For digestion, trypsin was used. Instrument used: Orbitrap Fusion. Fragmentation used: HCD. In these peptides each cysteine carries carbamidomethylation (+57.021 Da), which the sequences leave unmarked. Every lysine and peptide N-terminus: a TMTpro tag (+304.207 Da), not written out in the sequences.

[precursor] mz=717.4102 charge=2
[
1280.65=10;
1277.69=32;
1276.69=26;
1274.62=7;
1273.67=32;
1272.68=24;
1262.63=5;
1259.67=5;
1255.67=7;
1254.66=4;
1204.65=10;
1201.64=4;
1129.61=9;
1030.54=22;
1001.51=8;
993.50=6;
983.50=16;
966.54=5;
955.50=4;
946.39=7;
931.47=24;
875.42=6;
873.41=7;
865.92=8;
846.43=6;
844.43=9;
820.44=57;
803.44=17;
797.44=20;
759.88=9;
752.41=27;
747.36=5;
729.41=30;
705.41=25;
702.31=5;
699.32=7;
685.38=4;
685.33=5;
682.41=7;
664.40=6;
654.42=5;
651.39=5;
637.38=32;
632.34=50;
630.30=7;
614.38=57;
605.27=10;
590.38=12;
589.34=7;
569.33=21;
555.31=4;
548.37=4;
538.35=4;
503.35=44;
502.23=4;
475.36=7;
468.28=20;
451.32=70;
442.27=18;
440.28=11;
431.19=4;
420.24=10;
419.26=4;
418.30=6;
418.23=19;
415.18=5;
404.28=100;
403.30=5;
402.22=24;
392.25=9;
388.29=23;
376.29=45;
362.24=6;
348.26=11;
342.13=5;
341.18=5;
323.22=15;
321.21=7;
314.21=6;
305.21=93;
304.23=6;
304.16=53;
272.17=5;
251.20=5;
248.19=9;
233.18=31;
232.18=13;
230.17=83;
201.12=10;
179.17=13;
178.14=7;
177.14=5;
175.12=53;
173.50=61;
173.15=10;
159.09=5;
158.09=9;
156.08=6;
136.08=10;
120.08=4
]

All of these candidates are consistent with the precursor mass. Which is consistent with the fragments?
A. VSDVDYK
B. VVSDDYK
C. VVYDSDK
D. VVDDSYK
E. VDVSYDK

Answer: B

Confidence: 0.99
Annotated peaks: immonium Y at 136.08, tag ion at 305.21, a1 at 376.29, b1 at 404.28, y1 at 451.32, a2 at 475.36, b2 at 503.35, b3 at 590.38, y2 at 614.38, b4 at 705.41, y3 at 729.41, b5 at 820.44, y4 at 844.43, y5 at 931.47, a6 at 955.50, b6 at 983.50, y6 at 1030.54